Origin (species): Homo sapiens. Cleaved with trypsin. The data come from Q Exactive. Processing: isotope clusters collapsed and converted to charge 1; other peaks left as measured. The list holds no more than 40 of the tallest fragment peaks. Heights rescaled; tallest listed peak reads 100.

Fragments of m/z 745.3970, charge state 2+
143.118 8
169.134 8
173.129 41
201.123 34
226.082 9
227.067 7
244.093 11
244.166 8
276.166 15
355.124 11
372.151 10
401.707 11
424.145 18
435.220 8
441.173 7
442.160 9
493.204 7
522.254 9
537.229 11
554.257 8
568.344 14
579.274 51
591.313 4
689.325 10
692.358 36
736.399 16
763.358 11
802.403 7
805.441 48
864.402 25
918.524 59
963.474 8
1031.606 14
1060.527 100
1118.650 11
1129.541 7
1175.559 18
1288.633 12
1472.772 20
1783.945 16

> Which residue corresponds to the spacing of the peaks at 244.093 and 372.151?
The step is 128.058; glutamine (Q) has residue mass 128.059 and matches it.

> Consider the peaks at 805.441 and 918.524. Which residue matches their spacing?
The peaks are 113.083 apart, matching leucine or isoleucine (L/I) with residue mass 113.084.

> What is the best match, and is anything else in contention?
1. QDQSIILLGSSGSGK	99%

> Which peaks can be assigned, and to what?
435.22 = y5 | 522.25 = y6 | 579.27 = y7 | 692.36 = y8 | 805.44 = y9 | 918.52 = y10 | 1031.61 = y11 | 1118.65 = y12 | 244.09 = b2 | 372.15 = b3 | 226.08 = b2-H2O | 227.07 = b2-NH3 | 355.12 = b3-NH3 | 441.17 = b4-H2O | 442.16 = b4-NH3 | 554.26 = b5-H2O | 173.13 = int. SI-CO | 201.12 = int. SI

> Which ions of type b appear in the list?
b2 and b3.

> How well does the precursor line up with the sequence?
The m/z calculates to 745.3965, so the error is +0.7 ppm.

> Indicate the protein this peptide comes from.
Unconventional myosin-XVIIIa (MYO18A, Q92614), residues 490 to 504.